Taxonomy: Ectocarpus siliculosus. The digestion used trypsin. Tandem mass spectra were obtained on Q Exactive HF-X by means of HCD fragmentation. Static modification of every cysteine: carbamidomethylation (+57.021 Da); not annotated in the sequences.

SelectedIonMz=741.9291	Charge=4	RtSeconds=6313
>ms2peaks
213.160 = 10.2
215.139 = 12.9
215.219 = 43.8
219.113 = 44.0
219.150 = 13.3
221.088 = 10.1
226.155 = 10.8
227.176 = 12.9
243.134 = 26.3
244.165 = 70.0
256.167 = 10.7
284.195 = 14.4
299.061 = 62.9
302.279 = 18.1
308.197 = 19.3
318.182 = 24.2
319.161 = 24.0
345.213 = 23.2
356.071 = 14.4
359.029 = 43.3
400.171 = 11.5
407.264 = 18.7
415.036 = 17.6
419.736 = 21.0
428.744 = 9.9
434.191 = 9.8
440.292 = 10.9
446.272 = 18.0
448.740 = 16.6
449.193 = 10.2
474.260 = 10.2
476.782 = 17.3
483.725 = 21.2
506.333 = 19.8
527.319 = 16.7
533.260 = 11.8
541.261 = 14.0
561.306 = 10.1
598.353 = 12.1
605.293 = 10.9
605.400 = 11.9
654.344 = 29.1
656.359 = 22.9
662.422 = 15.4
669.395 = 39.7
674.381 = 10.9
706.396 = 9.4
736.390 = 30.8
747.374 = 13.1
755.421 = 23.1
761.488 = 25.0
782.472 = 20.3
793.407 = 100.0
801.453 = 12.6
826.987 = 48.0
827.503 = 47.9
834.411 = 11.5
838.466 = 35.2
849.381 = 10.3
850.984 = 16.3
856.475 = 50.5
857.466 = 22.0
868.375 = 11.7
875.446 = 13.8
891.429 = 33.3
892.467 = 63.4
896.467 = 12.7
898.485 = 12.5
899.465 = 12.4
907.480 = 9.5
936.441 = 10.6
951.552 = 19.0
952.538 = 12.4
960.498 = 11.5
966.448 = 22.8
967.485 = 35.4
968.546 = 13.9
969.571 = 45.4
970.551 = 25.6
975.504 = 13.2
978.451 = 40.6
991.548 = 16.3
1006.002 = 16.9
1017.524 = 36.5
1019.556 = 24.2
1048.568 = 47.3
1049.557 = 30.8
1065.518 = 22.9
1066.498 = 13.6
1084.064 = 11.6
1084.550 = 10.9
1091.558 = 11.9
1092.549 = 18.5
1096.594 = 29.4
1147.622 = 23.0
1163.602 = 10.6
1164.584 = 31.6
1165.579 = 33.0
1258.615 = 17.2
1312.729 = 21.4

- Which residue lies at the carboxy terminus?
  Lysine, written K.

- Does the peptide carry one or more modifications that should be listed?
  The answer is no.

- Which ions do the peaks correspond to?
  226.155 = y2-H2O, 244.165 = y2, 256.167 = internal VVG, 308.197 = internal PPI, 345.213 = y3, 407.264 = internal PPIV, 419.736 = b8-H2O²⁺, 428.744 = b8²⁺, 474.260 = y4, 506.333 = internal PPIVV, 605.400 = internal PPIVVV, 656.359 = b6, 736.390 = y6, 755.421 = b7, 793.407 = y7, 801.453 = b15-H2O²⁺, 826.987 = y16²⁺, 838.466 = b8-H2O, 850.984 = b16-H2O²⁺, 856.475 = b8, 875.446 = y8-NH3, 892.467 = y8, 951.552 = b9-H2O, 952.538 = b9-NH3, 969.571 = b9, 991.548 = y9, 1048.568 = y10, 1147.622 = y11, 1312.729 = b12

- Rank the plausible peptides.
  - KEVVEAVTILETPPIVVVGVVGYVETPK (almost certain, 99%)

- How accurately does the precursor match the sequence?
  The theoretical value, m/z 741.9281, yields a relative error of +1.3 ppm.

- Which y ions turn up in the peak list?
  y2, y3, y4, y6, y7, y8, y9, y10, y11 and y16.